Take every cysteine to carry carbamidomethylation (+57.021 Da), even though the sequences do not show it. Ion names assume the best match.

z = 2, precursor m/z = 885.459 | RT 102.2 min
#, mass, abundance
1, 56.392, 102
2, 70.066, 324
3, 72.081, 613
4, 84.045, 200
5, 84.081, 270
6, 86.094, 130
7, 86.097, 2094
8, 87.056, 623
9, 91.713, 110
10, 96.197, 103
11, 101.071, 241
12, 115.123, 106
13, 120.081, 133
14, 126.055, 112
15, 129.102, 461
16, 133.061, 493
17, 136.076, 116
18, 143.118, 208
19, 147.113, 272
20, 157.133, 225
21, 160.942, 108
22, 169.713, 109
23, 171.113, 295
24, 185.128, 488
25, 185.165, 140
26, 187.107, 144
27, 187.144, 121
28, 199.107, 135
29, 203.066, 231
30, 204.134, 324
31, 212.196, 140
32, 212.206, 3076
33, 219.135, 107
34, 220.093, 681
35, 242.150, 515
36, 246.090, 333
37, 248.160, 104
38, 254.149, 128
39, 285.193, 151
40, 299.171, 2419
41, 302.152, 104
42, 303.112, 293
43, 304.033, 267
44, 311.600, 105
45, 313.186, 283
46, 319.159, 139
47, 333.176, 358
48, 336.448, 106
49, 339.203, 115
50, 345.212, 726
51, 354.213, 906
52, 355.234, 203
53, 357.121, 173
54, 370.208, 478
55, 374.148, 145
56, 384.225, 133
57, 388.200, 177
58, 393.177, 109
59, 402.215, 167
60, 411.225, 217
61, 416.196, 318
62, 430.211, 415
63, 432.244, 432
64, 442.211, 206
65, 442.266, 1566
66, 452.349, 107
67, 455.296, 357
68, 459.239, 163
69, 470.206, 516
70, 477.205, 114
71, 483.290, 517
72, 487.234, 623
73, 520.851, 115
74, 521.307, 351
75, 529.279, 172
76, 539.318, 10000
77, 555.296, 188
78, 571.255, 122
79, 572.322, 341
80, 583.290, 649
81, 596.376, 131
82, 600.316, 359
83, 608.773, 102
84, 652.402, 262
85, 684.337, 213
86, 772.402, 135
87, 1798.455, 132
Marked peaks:
  70.066 imm P
  84.081 imm K-17
  86.097 imm L/I
  87.056 imm N
  129.102 y1-18
  143.118 internal-GI-28
  147.113 y1
  157.133 a2
  171.113 internal-GI
  185.128 b2
  199.107 internal-PT
  246.090 internal-NM
  248.160 y2
  299.171 b3
  302.152 internal-MGI
  303.112 internal-NMG
  345.212 y3
  374.148 internal-ANMG
  402.215 a4
  416.196 internal-NMGI
  430.211 b4
  442.266 y4
  459.239 a5
  470.206 b5-17
  487.234 b5
  521.307 y5-18
  539.318 y5
  572.322 a6
  583.290 b6-17
  600.316 b6
  652.402 y6
  684.337 b7-17
  772.402 b8
Suggested sequence: LANMGITACWIPPPTK
ID confidence: 0.99
PTMs: only the fixed ones
Chemical formula: C80H128N20O21S2
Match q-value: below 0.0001
Protein match: Alpha-amylase (CNAG_03146, J9VPG5)
Protein positions: 100-115
Protein's organism: Cryptococcus neoformans
Measured neutral mass: 1768.903 Da
Residues whose order the peaks leave open: L1-A2, T7-A8, C9-W10

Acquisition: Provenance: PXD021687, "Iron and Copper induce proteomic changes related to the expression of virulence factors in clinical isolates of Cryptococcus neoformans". The sample was sourced from Cryptococcus neoformans VNI. Proteolysis was carried out with trypsin. Source instrument: Q Exactive HF.